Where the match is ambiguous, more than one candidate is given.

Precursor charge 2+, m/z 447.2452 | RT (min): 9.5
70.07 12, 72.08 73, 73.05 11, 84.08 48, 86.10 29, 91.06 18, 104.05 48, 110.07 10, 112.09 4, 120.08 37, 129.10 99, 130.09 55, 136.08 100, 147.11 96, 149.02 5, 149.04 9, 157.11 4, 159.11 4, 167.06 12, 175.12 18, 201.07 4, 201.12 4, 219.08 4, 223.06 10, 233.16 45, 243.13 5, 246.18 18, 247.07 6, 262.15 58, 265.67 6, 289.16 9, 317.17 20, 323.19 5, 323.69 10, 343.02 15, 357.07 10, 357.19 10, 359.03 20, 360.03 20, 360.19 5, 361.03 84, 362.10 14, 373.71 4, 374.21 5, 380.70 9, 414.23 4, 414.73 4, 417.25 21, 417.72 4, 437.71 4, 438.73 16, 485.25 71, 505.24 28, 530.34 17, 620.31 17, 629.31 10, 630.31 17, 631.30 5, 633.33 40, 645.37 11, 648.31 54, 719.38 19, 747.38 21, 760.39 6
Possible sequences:
  RAEQYVK	85%
  something unlisted	15%
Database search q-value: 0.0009
Species: Nasonia vitripennis
Observed mass: 892.476 Da
Assignments: 136.08 -> Y immonium, 129.10 -> y(1)-H2O, 147.11 -> y(1), 72.08 -> V immonium, 485.25 -> b(4), 130.09 -> y(1)-NH3, 648.31 -> b(5), 84.08 -> K-NH3 immonium, 747.38 -> b(6), 719.38 -> a(6), 246.18 -> y(2), 620.31 -> a(5), 438.73 -> parent-NH3²⁺, 357.19 -> b(3), 243.13 -> b(4)²⁺, 112.09 -> R-NH3 immonium

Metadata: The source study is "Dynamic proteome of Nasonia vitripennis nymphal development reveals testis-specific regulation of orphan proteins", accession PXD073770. Organism(s): Nasonia vitripennis. The protease used was trypsin. The data come from Q Exactive HF.